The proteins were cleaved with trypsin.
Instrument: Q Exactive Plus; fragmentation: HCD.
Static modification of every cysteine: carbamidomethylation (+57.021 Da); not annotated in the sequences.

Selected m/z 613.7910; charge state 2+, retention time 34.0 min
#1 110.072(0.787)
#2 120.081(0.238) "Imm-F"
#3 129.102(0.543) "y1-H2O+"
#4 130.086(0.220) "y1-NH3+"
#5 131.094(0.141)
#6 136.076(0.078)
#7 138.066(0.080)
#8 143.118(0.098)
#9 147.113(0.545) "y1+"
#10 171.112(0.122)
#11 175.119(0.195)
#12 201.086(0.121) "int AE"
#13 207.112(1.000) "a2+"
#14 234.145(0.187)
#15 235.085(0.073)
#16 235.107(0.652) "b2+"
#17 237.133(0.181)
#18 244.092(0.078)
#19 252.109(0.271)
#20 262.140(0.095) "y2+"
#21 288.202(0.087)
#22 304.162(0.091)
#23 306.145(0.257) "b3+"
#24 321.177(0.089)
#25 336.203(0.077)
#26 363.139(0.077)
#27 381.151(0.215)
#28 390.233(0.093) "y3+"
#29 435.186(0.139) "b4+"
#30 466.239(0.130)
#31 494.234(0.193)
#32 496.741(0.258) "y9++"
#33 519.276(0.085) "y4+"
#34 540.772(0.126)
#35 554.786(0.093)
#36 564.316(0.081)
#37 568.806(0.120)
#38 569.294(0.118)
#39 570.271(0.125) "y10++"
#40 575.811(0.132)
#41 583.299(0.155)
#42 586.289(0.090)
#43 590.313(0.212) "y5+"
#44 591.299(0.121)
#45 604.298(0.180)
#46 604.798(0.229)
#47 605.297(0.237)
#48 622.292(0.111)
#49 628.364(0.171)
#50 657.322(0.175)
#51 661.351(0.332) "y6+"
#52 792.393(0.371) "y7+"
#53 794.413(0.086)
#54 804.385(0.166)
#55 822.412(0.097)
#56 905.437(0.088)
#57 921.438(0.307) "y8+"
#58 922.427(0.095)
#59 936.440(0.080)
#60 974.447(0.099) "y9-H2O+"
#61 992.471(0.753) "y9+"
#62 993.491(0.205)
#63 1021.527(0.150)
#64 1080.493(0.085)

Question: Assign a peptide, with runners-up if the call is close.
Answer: SFAEMAAEKDK
Estimated confidence: 99%

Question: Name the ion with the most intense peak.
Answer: At m/z 207.112: a2+, corresponding to the first 2 residues (SF), charge 1+, minus CO.

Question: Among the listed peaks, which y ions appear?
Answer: y1, y2, y3, y4, y5, y6, y7, y8, y9 and y10.

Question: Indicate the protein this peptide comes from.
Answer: C2 domain-containing protein (AXG93_1783s1160, A0A176VCT9), residues 267 to 277.

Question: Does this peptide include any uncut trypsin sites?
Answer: 1, namely after K9.